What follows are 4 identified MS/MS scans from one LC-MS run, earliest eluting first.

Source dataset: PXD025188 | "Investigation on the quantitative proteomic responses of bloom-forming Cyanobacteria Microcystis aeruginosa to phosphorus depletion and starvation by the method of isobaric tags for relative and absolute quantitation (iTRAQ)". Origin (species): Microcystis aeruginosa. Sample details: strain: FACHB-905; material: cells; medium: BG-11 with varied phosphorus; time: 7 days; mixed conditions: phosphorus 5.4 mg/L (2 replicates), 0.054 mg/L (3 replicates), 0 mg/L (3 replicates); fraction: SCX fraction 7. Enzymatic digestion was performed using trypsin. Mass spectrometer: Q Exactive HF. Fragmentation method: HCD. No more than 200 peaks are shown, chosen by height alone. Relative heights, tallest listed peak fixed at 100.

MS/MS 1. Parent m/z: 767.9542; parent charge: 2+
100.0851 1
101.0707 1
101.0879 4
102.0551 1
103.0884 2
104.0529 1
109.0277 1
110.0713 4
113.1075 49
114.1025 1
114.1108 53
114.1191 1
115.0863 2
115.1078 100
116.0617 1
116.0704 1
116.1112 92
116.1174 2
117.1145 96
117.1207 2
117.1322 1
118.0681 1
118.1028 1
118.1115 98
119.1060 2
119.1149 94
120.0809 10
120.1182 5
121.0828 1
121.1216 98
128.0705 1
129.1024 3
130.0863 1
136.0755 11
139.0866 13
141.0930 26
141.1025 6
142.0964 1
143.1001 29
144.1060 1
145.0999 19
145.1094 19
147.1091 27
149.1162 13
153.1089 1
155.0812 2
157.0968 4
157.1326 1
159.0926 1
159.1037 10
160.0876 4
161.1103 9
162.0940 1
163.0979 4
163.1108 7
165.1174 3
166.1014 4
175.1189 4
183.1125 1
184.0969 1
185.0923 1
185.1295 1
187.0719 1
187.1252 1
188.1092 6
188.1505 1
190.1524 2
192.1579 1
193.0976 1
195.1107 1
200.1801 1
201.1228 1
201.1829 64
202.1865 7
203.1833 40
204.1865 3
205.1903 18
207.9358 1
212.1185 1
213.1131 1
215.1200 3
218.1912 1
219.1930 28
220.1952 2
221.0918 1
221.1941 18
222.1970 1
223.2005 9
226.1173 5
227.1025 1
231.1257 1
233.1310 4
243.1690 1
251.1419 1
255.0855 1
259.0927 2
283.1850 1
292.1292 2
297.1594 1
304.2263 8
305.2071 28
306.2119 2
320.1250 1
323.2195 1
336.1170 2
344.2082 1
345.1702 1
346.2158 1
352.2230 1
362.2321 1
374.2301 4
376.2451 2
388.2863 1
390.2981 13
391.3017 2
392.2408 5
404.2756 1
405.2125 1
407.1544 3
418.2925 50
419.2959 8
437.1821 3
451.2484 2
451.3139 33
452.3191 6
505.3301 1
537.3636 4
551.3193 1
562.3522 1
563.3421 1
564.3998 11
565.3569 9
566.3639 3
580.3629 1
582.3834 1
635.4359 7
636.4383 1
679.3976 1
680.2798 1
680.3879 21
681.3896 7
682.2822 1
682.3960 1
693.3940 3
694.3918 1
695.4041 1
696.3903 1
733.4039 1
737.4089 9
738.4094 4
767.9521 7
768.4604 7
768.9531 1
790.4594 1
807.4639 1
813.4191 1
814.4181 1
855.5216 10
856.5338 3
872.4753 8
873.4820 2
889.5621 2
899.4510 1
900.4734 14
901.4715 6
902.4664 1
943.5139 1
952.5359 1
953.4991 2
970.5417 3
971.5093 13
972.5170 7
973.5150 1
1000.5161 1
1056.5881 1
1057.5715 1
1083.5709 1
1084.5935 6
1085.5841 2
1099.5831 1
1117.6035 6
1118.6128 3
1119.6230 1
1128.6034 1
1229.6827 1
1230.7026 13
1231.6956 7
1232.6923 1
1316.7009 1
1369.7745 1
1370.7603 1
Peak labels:
ion	m/z
y1 +K[iTRAQ8plex]	451.3139
y2 +L	564.3998
y3 +A	635.4359
y5 +GY	855.5216
y6 +D	970.5417
y7 +F	1117.6035
b1 +[iTRAQ8plex]-I	418.2925
b2 +F	565.3569
b3 +D	680.3879
b4 +G	737.4089
b5 +Y	900.4734
b6 +A	971.5093
b7 +L	1084.5935
y6-H2O	952.5359
b6-H2O	953.4991
a1	390.2981
a2	537.3636
a5	872.4753
a6	943.5139
parent^2	767.9521
int. GYA	292.1292
int. FDG	320.1250
int. DGY	336.1170
int. GYAL	405.2125
int. DGYA	407.1544
imm Y	136.0755
tag reporter	113.1075
tag reporter	114.1025
tag reporter	114.1108
tag reporter	114.1191
tag reporter	115.1078
tag reporter	116.1112
tag reporter	116.1174
tag reporter	117.1145
tag reporter	117.1207
tag reporter	118.1028
tag reporter	118.1115
tag reporter	119.1060
tag reporter	119.1149
tag reporter	120.1182
tag reporter	121.1216
a1 isotope	391.3017
b1 isotope	419.2959
y1 isotope	452.3191
b2 isotope	566.3639
y3 isotope	636.4383
b3 isotope	681.3896
b3 2nd isotope	682.3960
b4 isotope	738.4094
parent^2 isotope	768.4604
a5 isotope	873.4820
b5 isotope	901.4715
b6 isotope	972.5170
b6 2nd isotope	973.5150
y7 isotope	1118.6128
y7 2nd isotope	1119.6230
Best match: [iTRAQ8plex]-IFDGYALK[iTRAQ8plex]
Estimated confidence: secure
Not ruled out: n/a
Modified residues: an iTRAQ 8-plex tag on the N-terminus and an iTRAQ 8-plex tag on K8 | Explained intensity: 63% | Backbone bonds with an ion: 7 of 7 | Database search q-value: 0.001 | Protein match: Putative cobalt transport protein (MAE_60690, B0JK37) | Protein positions: 62-69 | Organism: Microcystis aeruginosa | Order not fixed by the main ion series: none

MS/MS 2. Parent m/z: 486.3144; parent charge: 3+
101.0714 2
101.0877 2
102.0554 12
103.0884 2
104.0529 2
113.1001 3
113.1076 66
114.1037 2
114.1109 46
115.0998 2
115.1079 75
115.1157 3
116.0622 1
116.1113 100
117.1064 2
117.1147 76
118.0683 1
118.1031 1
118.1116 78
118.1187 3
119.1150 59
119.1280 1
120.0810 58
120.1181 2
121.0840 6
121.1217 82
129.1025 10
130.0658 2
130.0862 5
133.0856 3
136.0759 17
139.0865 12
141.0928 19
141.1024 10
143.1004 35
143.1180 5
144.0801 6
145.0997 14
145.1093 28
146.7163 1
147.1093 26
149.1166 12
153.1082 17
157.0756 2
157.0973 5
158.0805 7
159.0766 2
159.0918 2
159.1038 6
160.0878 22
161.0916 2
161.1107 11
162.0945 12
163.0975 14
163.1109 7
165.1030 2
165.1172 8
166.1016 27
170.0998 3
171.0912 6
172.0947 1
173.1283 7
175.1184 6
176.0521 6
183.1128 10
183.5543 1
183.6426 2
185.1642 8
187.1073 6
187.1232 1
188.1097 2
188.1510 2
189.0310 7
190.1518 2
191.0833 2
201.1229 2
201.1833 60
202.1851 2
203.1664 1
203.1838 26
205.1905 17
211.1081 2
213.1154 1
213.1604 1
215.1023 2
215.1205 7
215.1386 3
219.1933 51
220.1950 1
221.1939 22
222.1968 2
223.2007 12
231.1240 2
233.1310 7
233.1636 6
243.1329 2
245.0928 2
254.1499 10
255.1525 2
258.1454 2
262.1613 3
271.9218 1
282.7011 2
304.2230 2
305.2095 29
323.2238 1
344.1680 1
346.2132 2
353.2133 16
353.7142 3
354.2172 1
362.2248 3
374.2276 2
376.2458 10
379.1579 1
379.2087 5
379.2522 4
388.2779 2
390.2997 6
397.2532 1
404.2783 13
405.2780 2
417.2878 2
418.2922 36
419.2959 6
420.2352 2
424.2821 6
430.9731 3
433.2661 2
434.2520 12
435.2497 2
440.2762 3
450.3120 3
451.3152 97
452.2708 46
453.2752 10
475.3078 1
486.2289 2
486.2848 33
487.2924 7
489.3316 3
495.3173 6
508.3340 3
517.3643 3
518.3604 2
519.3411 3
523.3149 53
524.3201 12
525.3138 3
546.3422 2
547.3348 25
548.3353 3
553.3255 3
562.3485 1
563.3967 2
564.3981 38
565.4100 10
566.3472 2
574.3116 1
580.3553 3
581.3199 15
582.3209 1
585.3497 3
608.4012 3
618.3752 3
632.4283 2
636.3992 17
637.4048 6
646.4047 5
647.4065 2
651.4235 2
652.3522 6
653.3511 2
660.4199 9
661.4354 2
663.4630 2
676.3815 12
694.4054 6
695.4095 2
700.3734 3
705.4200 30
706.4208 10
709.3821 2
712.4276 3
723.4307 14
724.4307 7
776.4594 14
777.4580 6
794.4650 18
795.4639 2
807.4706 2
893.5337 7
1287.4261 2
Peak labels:
ion	m/z
y1 +K[iTRAQ8plex]	451.3152
y2 +L	564.3981
y2^2	282.7011
y3 +V	663.4630
b2 +[iTRAQ8plex]-FA	523.3149
b3 +L	636.3992
b4 +S	723.4307
b5 +A	794.4650
b6 +V	893.5337
b4-H2O	705.4200
b5-H2O	776.4594
a1	424.2821
a2	495.3173
a3	608.4012
int. SAV	258.1454
intact tag	305.2095
tag reporter	113.1076
tag reporter	114.1037
tag reporter	114.1109
tag reporter	115.1079
tag reporter	115.1157
tag reporter	116.1113
tag reporter	117.1064
tag reporter	117.1147
tag reporter	118.1031
tag reporter	118.1116
tag reporter	118.1187
tag reporter	119.1150
tag reporter	120.1181
tag reporter	121.1217
b2 isotope	524.3201
b3 isotope	637.4048
b4-H2O isotope	706.4208
b4 isotope	724.4307
b5-H2O isotope	777.4580
b5 isotope	795.4639
Best match: [iTRAQ8plex]-FALSAVLK[iTRAQ8plex]
Estimated confidence: secure
Not ruled out: n/a
Modified residues: an iTRAQ 8-plex tag on the N-terminus and an iTRAQ 8-plex tag on K8 | Explained intensity: 46% | Backbone bonds with an ion: 6 of 7 | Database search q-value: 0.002 | Protein match: 5'-nucleotidase SurE (surE, B0JX00) | Protein positions: 86-93 | Organism: Microcystis aeruginosa | Order not fixed by the main ion series: F1-A2

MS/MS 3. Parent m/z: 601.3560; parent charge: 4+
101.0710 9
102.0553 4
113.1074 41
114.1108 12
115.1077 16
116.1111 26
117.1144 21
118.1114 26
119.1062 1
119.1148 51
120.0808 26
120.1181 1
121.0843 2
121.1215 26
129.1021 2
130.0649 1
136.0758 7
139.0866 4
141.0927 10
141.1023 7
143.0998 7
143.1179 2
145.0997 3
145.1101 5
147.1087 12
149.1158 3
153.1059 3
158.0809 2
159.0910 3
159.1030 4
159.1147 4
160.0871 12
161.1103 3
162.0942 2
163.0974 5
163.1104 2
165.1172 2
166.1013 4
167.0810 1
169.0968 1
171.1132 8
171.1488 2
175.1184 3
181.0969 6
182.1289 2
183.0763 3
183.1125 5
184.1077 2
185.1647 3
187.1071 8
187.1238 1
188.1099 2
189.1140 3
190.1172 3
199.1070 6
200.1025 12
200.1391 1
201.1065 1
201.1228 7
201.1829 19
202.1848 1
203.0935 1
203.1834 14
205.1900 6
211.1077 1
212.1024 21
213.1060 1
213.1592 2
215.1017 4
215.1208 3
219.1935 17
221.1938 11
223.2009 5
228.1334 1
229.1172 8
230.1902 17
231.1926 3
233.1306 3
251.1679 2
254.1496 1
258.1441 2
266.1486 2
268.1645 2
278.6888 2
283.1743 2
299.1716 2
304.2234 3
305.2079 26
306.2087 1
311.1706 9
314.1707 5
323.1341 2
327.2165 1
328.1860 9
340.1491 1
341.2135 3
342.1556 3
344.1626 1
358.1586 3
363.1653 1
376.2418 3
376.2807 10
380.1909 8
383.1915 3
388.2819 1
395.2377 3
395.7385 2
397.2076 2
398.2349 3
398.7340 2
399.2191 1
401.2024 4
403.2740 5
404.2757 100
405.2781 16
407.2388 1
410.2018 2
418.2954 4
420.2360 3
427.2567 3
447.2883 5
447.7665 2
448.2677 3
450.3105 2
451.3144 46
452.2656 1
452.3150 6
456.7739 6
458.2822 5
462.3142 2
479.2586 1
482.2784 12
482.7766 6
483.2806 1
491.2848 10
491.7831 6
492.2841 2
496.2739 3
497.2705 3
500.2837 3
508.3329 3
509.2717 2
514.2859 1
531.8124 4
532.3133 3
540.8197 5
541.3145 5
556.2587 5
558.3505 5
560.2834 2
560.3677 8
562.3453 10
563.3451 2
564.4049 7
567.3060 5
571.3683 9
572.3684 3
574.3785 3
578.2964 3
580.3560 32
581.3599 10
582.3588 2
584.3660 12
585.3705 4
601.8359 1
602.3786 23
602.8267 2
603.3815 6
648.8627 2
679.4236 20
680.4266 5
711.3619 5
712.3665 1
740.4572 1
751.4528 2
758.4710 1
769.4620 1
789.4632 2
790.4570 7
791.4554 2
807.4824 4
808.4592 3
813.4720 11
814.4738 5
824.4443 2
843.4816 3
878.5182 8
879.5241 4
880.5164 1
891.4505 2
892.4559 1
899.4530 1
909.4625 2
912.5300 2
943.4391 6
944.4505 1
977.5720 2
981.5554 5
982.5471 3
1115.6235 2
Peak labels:
ion	m/z
y1 +K[iTRAQ8plex]	451.3144
y2 +E	580.3560
y3 +V	679.4236
y4 +Q	807.4824
y5 +A	878.5182
b1 +[iTRAQ8plex]-V	404.2757
b5	813.4720
b6 +V	912.5300
y2-H2O	562.3453
y4-H2O	789.4632
y4-NH3	790.4570
y4-H2O^2	395.2377
y13-H2O^2	843.4816
b3-H2O	584.3660
b7-H2O	981.5554
a1	376.2807
a3	574.3785
int. VAQ	299.1716
int. PNV	311.1706
int. VVD	314.1707
int. VDL	328.1860
int. VAQV	398.2349
int. DLVA	399.2191
int. SVVD	401.2024
int. PTPN	410.2018
int. PNVSV	497.2705
int. PTPNV	509.2717
imm Q	101.0710
imm E	102.0553
intact tag	305.2079
tag reporter	113.1074
tag reporter	114.1108
tag reporter	115.1077
tag reporter	116.1111
tag reporter	117.1144
tag reporter	118.1114
tag reporter	119.1062
tag reporter	119.1148
tag reporter	120.1181
tag reporter	121.1215
intact tag isotope	306.2087
y4-H2O^2 isotope	395.7385
b1 isotope	405.2781
y1 isotope	452.3150
y2-H2O isotope	563.3451
y2 isotope	581.3599
y2 2nd isotope	582.3588
b3-H2O isotope	585.3705
y3 isotope	680.4266
y4-NH3 isotope	791.4554
b5 isotope	814.4738
y5 isotope	879.5241
Best match: [iTRAQ8plex]-VPTPNVSVVDLVAQVEK[iTRAQ8plex]
Estimated confidence: probable
Not ruled out: n/a
Modified residues: an iTRAQ 8-plex tag on the N-terminus and an iTRAQ 8-plex tag on K17 | Explained intensity: 50% | Backbone bonds with an ion: 8 of 16 | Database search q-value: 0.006 | Protein match: Glyceraldehyde-3-phosphate dehydrogenase (MAE_25030, B0JHH3) | Protein positions: 236-252 | Organism: Microcystis aeruginosa | Order not fixed by the main ion series: P2-N5, S7-V12

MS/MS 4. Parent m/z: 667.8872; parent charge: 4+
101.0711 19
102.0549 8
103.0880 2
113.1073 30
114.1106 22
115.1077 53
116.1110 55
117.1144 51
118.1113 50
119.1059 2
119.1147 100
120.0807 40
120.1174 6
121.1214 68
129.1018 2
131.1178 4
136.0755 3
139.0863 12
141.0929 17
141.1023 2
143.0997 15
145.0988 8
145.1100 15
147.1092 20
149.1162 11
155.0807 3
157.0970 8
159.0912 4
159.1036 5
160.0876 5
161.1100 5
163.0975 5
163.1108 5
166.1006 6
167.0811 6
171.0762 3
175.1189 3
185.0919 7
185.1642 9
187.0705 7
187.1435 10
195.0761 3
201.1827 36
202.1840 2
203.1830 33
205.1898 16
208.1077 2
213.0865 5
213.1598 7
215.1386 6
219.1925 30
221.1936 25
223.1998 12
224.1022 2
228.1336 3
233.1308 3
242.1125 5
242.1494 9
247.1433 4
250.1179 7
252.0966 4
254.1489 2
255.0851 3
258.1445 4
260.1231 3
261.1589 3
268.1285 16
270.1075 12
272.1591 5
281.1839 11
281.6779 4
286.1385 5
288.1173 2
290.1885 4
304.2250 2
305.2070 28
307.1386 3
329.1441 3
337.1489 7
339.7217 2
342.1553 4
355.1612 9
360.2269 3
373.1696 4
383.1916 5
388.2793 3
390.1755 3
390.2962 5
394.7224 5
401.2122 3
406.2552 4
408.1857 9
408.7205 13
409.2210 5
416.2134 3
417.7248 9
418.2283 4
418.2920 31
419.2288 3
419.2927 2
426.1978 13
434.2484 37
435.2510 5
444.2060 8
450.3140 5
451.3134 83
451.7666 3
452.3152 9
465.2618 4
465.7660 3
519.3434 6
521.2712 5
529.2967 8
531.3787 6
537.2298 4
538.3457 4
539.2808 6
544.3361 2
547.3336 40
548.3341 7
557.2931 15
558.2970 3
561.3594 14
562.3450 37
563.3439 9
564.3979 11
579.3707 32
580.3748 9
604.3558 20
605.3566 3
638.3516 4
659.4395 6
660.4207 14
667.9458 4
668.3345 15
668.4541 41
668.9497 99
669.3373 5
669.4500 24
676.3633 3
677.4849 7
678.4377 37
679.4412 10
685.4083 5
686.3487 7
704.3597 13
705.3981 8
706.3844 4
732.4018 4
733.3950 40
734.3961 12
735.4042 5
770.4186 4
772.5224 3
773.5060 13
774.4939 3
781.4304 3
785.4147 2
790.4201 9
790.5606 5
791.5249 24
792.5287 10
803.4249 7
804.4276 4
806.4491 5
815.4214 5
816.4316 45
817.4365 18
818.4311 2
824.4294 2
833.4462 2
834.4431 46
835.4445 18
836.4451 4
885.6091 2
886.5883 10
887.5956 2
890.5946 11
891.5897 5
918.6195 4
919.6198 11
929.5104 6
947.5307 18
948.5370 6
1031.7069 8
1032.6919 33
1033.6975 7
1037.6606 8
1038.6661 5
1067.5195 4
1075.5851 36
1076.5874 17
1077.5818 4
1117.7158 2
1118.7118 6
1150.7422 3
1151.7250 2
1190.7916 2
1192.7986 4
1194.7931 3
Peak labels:
ion	m/z
y1 +K[iTRAQ8plex]	451.3134
y2 +Q	579.3707
y2^2	290.1885
y3 +V	678.4377
y3^2	339.7217
y4 +L	791.5249
y5 +V	890.5946
y6 +F	1037.6606
y7 +L	1150.7422
b1 +[iTRAQ8plex]-E	434.2484
b2 +L	547.3336
b3 +G	604.3558
b4 +E	733.3950
b5 +T	834.4431
b6 +L	947.5307
b7 +Q	1075.5851
y2-H2O	561.3594
y2-NH3	562.3450
y2-NH3^2	281.6779
y4-NH3	774.4939
b5-H2O	816.4316
b6-H2O	929.5104
a1	406.2552
a2	519.3434
a4	705.3981
a5	806.4491
int. TSA-H2O	242.1125
int. SAL-H2O	254.1489
int. TSA	260.1231
int. PST-H2O	268.1285
int. GET-H2O	270.1075
int. SAL	272.1591
int. PST	286.1385
int. GET	288.1173
int. LFV	360.2269
int. PSTS	373.1696
int. PSTSA	444.2060
imm Q	101.0711
imm E	102.0549
tag reporter	113.1073
tag reporter	114.1106
tag reporter	115.1077
tag reporter	116.1110
tag reporter	117.1144
tag reporter	118.1113
tag reporter	119.1059
tag reporter	119.1147
tag reporter	120.1174
tag reporter	121.1214
b1 isotope	435.2510
y1 isotope	452.3152
b2 isotope	548.3341
y2-NH3 isotope	563.3439
y2 isotope	580.3748
b3 isotope	605.3566
y3 isotope	679.4412
b4 isotope	734.3961
b4 2nd isotope	735.4042
y4 isotope	792.5287
b5-H2O isotope	817.4365
b5 isotope	835.4445
b5 2nd isotope	836.4451
b6 isotope	948.5370
y6 isotope	1038.6661
b7 isotope	1076.5874
b7 2nd isotope	1077.5818
Best match: [iTRAQ8plex]-ELGETLQPSTSALFVLVQK[iTRAQ8plex]
Estimated confidence: secure
Not ruled out: n/a
Modified residues: an iTRAQ 8-plex tag on the N-terminus and an iTRAQ 8-plex tag on K19 | Explained intensity: 52% | Backbone bonds with an ion: 14 of 18 | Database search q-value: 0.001 | Protein match: Membrane protein of uknown function UCP014873 (MAE_59180, B0JJ32) | Protein positions: 106-124 | Organism: Microcystis aeruginosa | Order not fixed by the main ion series: P8-A12